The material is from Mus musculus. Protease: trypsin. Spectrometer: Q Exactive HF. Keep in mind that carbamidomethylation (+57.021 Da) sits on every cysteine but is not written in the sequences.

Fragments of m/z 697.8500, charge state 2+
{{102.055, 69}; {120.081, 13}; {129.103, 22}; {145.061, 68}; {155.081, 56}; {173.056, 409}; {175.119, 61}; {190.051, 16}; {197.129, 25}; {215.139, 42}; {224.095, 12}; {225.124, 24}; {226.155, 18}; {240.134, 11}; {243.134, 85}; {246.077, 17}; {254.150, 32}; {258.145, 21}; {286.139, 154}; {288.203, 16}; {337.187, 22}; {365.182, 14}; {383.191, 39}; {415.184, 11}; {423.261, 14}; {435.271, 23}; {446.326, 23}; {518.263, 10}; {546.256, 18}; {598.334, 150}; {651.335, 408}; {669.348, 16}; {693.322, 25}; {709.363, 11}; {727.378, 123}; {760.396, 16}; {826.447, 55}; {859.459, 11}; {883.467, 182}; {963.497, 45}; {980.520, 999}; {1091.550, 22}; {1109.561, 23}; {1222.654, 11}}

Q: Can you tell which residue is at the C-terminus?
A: Arginine, R.

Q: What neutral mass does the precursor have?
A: Taking the proton mass 1.00728 off the m/z and then multiplying by 2 gives 1393.685 Da.

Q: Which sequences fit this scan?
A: (carb)-ELEPGVEYFIR
Conf.: probable, 90%
Could also be: none

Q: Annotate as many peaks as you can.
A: y1 at 175.119, y2 at 288.203, y3 at 435.271, y4 at 598.334, y5 at 727.378, y6 at 826.447, y7 at 883.467, y8 at 980.520, y9 at 1109.561, y10 at 1222.654, b1 at 173.056, b2 at 286.139, b3 at 415.184, y5-H2O at 709.363, y8-NH3 at 963.497, y9-H2O at 1091.550, a1 at 145.061, a2 at 258.145, int(PG) at 155.081, int(LE-CO) at 215.139, int(LE-H2O) at 225.124, int(LE) at 243.134, int(PGV) at 254.150, int(EPGV) at 383.191, int(PGVEY) at 546.256, int(PGVEYF) at 693.322, imm(E) at 102.055, imm(F) at 120.081